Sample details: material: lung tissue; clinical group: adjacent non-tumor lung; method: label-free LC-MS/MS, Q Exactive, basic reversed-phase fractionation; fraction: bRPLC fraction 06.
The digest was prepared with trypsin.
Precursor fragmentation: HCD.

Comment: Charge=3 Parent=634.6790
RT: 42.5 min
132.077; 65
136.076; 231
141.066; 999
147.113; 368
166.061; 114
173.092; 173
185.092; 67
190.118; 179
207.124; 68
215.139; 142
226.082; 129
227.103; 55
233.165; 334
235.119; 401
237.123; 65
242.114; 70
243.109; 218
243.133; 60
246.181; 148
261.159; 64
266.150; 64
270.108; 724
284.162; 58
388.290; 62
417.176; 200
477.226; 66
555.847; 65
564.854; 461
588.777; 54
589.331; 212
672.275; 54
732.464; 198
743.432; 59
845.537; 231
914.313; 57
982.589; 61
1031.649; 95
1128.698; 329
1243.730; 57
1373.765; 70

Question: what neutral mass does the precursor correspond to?
1901.015 Da; that is (m/z − 1.00728) times 3.

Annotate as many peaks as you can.
- 147.113: y1
- 388.290: y3
- 732.464: y6
- 845.537: y7
- 1031.649: y9
- 1128.698: y10
- 564.854: y10++
- 1243.730: y11
- 743.432: y13++
- 141.066: b1
- 270.108: b2
- 417.176: b3
- 555.847: y10-H2O++
- 242.114: a2
- 185.092: internal PS
- 215.139: internal LT
- 233.165: internal FL-CO
- 243.133: internal LE
- 261.159: internal FL
- 266.150: internal PSV-H2O
- 284.162: internal PSV

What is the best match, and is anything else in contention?
(+43.01)-PEFLEDPSVLTKDKLK (99%)

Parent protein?
Lamina-associated polypeptide 2, isoform alpha (TMPO, P42166), residues 2 to 17.

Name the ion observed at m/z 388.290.
m/z 388.290 is assigned as y3, that is, the last 3 residues (KLK), charge 1+.

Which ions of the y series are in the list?
y1, y3, y6, y7, y9, y10, y11 and y13.

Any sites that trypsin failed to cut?
2 missed, following K12 and K14.